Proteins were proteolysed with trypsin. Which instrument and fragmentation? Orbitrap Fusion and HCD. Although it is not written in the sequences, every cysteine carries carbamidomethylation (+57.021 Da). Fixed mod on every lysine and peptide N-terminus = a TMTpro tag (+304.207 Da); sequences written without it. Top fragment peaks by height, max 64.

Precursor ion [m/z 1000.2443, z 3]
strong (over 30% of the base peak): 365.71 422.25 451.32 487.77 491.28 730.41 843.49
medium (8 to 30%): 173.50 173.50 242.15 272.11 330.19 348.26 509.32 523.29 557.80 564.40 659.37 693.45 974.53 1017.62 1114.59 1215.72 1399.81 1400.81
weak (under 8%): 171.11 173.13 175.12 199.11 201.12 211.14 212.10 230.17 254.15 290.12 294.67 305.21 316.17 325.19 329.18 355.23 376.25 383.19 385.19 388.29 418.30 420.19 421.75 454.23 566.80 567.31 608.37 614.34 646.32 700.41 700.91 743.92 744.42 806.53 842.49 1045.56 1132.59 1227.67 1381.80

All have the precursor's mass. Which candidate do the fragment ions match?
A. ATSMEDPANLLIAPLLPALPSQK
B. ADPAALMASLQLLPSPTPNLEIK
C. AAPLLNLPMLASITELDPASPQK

B, i.e. ADPAALMASLQLLPSPTPNLEIK.

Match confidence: secure
Fragment assignments: {"internal PT-CO": 171.11, "internal SL-CO": 173.13, "internal PT": 199.11, "internal SL": 201.12, "internal LP": 211.14, "internal PN": 212.10, "internal LQ": 242.15, "internal MAS-H2O": 272.11, "internal MAS": 290.12, "cleaved tag": 305.21, "internal ALM": 316.17, "internal PNL": 325.19, "internal SLQ": 329.18, "a1": 348.26, "internal LQL": 355.23, "b1": 376.25, "internal PSPT": 383.19, "y1": 451.32, "internal PNLE": 454.23, "b2": 491.28, "y6++": 509.32, "internal PTPNL": 523.29, "y2": 564.40, "y8++": 608.37, "b4": 659.37, "y3": 693.45, "y10++": 700.41, "y10++ isotope": 700.91, "b5": 730.41, "y4": 806.53, "b6": 843.49, "b7": 974.53, "y6": 1017.62, "b8": 1045.56, "b9-H2O": 1114.59, "b9": 1132.59, "y8": 1215.72, "b10-H2O": 1227.67, "y10-H2O": 1381.80, "y10": 1399.81, "y10 isotope": 1400.81}